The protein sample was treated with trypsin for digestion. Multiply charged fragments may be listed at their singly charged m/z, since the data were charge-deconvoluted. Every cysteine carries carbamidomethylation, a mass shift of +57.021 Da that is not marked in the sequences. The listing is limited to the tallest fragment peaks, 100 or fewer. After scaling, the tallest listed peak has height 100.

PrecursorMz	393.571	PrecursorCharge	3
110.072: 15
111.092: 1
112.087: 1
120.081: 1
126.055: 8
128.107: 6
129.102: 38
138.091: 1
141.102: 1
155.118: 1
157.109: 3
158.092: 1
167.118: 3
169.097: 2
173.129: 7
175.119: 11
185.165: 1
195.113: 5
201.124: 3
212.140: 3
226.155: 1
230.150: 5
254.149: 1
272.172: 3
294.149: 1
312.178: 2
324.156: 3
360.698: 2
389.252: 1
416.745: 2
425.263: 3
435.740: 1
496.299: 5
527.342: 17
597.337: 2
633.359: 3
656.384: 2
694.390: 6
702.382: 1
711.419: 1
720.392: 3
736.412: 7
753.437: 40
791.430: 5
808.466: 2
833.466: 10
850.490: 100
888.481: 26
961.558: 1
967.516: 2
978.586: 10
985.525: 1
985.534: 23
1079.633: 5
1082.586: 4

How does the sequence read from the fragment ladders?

At charge 3+, a precursor m/z of 393.571 gives a neutral mass of 1177.691 Da.

y series, C-terminal end first, starting from the mass of water plus a proton (19.018):
y1 175.119: +156.101 = R
y2 272.172: +97.053 = P
y4 527.342: +255.170 = a gap that fits R + V (order open)
y5 656.384: +129.042 = E
y6 753.437: +97.053 = P
y7 850.490: +97.053 = P
y8 978.586: +128.096 = K
y9 1079.633: +101.047 = T
Spacing between the final y ion and MH+: 99.07 = V

These steps get as far as VTKPPE<255.170>PR, leaving the gaps open.

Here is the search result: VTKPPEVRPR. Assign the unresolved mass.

VR weighs 255.170, for the gap of 255.170.
Total: 1177.693 Da calculated, 1177.691 Da from the precursor.

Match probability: 99%
What each peak is: 112.087 is imm(R-NH3) | 157.109 is y1-H2O+ | 158.092 is y1-NH3+ | 167.118 is internal-PP-CO | 173.129 is a2+ | 175.119 is y1+ | 195.113 is internal-PP | 201.124 is b2+ | 212.140 is internal-TK-H2O | 226.155 is internal-KP | 230.150 is internal-TK | 272.172 is y2+ | 324.156 is internal-PPE | 416.745 is y7-H2O++ | 527.342 is y4+ | 656.384 is y5+ | 736.412 is y6-NH3+ | 753.437 is y6+ | 833.466 is y7-NH3+ | 850.490 is y7+ | 961.558 is y8-NH3+ | 978.586 is y8+ | 1079.633 is y9+